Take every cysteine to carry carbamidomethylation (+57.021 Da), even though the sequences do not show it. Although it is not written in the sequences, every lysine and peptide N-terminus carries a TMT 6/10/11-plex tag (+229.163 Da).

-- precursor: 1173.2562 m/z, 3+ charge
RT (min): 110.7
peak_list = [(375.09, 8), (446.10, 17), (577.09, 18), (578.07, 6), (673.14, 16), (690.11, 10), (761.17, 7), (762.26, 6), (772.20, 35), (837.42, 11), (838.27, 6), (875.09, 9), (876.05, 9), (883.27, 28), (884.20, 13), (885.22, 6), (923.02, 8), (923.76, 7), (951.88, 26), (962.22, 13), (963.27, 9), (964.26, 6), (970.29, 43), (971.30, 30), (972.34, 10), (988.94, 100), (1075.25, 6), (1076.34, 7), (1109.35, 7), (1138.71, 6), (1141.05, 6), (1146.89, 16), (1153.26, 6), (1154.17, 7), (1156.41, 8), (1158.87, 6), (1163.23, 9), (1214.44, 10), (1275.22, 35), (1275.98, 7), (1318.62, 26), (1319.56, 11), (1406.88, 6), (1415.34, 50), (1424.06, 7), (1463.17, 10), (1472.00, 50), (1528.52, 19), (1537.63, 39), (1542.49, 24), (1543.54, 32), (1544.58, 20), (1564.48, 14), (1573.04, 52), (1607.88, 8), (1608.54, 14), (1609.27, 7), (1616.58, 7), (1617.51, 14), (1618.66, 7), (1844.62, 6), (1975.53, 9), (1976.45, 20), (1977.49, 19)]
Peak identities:
  375.09 y3+
  446.10 y4+
  577.09 y5+
  690.11 y6+
  761.17 y7+
  875.09 y8+
  962.22 y9+
  1075.25 y10+
  1542.49 y14+
  772.20 y14++
  837.42 y15++
  951.88 y17++
  1109.35 y20++
  1318.62 y24++
  673.14 b4+
  883.27 b6+
  970.29 b7+
  1214.44 b9+
  1616.58 b13+
  1844.62 b15+
  923.02 b15++
  988.94 b16++
  1607.88 b28++
  578.07 y5+ M+1
  884.20 b6+ M+1
  963.27 y9+ M+1
  971.30 b7+ M+1
Sequence: SLENPLSPFSSDINNMPLQELSNALMAAER
Match probability: 99%
PTMs: only the fixed ones
Formula: C148[13C]4H246N39[15N]O51S2
Theoretical neutral mass: 3516.7432 Da
Mass error: +1.0 ppm
Intensity explained: 47%
Cleavages seen: 17 of 29
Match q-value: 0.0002
Organism: Mus musculus
Precursor neutral mass: 3516.747 Da

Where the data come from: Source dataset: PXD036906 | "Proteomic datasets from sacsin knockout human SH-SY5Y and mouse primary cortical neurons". The origin of the sample is Mus musculus. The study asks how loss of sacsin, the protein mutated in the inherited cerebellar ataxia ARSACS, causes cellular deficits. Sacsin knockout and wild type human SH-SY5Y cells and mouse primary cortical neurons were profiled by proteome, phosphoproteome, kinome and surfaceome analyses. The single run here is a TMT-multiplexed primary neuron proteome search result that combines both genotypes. Protease for the digest: trypsin. Fragmentation technique: CID. Fragment tolerance: 0.5 m/z.